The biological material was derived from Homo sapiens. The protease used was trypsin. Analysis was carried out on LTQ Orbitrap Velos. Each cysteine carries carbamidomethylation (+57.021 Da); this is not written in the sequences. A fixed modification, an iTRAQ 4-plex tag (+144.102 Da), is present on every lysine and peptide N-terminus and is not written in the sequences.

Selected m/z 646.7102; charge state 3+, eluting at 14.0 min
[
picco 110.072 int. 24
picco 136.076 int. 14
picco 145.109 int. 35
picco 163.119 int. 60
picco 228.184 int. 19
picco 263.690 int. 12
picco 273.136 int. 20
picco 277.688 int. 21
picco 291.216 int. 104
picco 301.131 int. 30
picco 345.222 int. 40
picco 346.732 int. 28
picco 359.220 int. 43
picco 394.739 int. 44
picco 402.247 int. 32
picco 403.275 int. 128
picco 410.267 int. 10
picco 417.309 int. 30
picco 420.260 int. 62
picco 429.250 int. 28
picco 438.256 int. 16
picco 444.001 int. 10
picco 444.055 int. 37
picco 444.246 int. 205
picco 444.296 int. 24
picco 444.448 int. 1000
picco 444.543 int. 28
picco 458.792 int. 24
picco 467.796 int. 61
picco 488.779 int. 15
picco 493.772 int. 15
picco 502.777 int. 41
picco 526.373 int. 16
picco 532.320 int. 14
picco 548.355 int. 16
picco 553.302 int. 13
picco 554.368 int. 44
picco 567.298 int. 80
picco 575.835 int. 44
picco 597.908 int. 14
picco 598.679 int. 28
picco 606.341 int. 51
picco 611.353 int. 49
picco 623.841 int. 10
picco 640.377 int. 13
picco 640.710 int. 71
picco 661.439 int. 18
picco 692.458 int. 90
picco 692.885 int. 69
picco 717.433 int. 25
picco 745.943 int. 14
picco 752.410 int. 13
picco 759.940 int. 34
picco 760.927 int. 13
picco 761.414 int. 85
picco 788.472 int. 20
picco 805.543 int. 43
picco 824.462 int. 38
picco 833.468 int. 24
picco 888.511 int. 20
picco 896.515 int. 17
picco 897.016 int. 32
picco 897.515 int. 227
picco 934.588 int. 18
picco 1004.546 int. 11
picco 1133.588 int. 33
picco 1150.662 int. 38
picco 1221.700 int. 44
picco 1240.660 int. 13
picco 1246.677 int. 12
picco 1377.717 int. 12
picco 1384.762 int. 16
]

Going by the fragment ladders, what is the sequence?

Precursor m/z = 646.7102, charge = 3+, neutral mass = 1937.109 Da.

The y-ion series, read from the C-terminus, with a start of 19.018 (water plus a proton):
y1 291.216: +272.198 = K(+144.10)
y2 420.260: +129.044 = E
y3 692.458: +272.198 = K(+144.10)
y4 805.543: +113.085 = L/I
y5 934.588: +129.045 = E
y7 1150.662: +216.074 = perhaps D + T, or E + S (order unknown)
y8 1221.700: +71.038 = A
y9 1384.762: +163.062 = Y
The gap from the last y ion to the whole peptide (MH+) is 553.35, which corresponds to perhaps H + K(+144.10), after taking off the terminal +144.10 (order unknown)

b ions in order from the N-terminus, measured from a proton (1.007):
b1 417.309: +416.302 = K(+144.10) with the terminal +144.10
b2 554.368: +137.059 = H
b3 717.433: +163.065 = Y
b4 788.472: +71.039 = A
b6 1004.546: +216.074 = perhaps D + T, or E + S (order unknown)
b7 1133.588: +129.042 = E
b8 1246.677: +113.089 = L/I
Last b ion to whole peptide (MH+, less water): 673.43 = a gap (residues unknown)

Putting the steps together: KHYA(216.074 Da)ELKEK. This is not a full sequence. L stands for leucine or isoleucine, which have the same mass.

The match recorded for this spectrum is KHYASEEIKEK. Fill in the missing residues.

216.074: SE, 216.075 by calculation
Peptide mass: 1937.107 Da (calculated).

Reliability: high
Labelled peaks:
y4++ 403.275
y1 291.216
y3 692.458
y10++ 761.414
b7++ 567.298
prec-H2O+++ 640.710
y9++ 692.885
y2 420.260
y5++ 467.796
y8++ 611.353
y7++ 575.835
b2 554.368
y8 1221.700
b4++ 394.739
b3++ 359.220
y4 805.543
b6++ 502.777
y7 1150.662
b10++ 824.462
cleaved tag 145.109
b9++ 759.940
b7 1133.588
y2-H2O 402.247
HY internal 301.131
b1 417.309
b5-H2O++ 429.250
y3++ 346.732
b3 717.433
imm(H) 110.072
y5-H2O++ 458.792
b2++ 277.688
b4 788.472
HY-CO internal 273.136
y5 934.588
b5++ 438.256
y9 1384.762
a2 526.373
b6-H2O++ 493.772
imm(Y) 136.076
y6++ 532.320
y10-H2O++ 752.410
b8 1246.677
b6 1004.546
b8++ 623.841